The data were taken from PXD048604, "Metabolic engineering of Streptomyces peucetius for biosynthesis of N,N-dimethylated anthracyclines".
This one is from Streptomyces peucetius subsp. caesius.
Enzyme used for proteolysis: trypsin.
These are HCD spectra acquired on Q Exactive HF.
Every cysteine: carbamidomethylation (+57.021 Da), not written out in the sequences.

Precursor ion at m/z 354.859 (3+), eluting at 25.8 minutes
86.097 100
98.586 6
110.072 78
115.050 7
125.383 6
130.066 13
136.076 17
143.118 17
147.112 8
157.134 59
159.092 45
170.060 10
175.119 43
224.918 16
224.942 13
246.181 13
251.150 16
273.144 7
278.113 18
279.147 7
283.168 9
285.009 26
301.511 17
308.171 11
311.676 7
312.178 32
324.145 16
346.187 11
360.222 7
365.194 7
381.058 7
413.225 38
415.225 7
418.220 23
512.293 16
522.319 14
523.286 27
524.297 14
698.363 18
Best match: GGIHWVTHR
P(correct): 95%
Elemental formula: C48H71N17O11
Calculated monoisotopic mass: 1061.5519 Da
Bond coverage: 7 of 8
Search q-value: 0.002
Taxon: Streptomyces peucetius
Precursor neutral mass: 1061.555 Da
Order not fixed by the main ion series: none
Assigned peaks: 86.097 -> immonium L/I; 110.072 -> immonium H; 115.050 -> b2; 159.092 -> immonium W; 175.119 -> y1; 251.150 -> int. IH; 279.147 -> y6³⁺; 308.171 -> int. GIH; 312.178 -> y2; 324.145 -> int. HW; 365.194 -> b4; 413.225 -> y3; 418.220 -> y6²⁺; 512.293 -> y4